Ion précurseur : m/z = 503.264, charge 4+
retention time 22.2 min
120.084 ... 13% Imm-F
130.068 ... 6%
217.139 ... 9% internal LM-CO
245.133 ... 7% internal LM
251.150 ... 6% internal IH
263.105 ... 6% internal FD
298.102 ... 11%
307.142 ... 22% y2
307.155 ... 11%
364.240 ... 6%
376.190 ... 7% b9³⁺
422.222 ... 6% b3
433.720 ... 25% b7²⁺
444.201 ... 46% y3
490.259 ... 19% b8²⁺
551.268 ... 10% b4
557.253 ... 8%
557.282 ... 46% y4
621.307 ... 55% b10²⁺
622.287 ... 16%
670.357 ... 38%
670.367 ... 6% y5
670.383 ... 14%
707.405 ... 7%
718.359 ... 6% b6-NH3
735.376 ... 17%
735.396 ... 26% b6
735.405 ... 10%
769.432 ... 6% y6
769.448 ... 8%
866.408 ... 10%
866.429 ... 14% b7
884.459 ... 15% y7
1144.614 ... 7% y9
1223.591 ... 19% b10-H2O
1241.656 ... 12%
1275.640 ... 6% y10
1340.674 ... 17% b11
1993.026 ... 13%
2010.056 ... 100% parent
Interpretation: QRHEALMLFDVLIHC[+57.0215]K
Confidence: very strong
Lower-ranked matches: -
Modified residues: carbamidomethylation on C15
Formula: C89H144N26O23S2
Explained intensity: 73%
Observed mass: 2009.027 Da

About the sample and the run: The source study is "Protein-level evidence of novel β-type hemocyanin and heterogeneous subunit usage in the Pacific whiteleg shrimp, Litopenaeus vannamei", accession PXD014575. The analysed material came from Penaeus vannamei. Hemolymph hemocyanin dodecamer and hexamer fractions were separated by size-exclusion HPLC, reduced with DTT, alkylated with iodoacetic acid, digested with trypsin and cleaned on Strata-X SPE. Nano C18 LC was run on a TripleTOF 5600 in positive data-dependent acquisition mode. Recorded for this sample: material: hemolymph. Proteolytic enzyme: trypsin. Instrument used: TripleTOF 5600.